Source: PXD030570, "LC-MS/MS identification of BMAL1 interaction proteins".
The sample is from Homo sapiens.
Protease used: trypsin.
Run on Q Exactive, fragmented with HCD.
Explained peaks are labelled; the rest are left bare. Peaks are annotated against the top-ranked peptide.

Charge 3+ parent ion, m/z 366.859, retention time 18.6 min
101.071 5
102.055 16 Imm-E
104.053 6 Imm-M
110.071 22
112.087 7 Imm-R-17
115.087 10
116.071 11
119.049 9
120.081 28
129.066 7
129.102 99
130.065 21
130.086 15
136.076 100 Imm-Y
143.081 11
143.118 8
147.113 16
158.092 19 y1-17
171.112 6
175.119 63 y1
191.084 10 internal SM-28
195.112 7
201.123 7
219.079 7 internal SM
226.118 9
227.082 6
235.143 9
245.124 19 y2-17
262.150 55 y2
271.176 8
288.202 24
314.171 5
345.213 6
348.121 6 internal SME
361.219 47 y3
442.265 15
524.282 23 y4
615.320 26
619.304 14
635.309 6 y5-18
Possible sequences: {"VKSMEYVSR": "98%"}
Modified residues: none
Formula: C47H79N13O15S
Monoisotopic mass: 1097.5539 Da
Matched intensity: 49%
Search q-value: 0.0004
Taxon: Homo sapiens
Precursor neutral mass: 1097.555 Da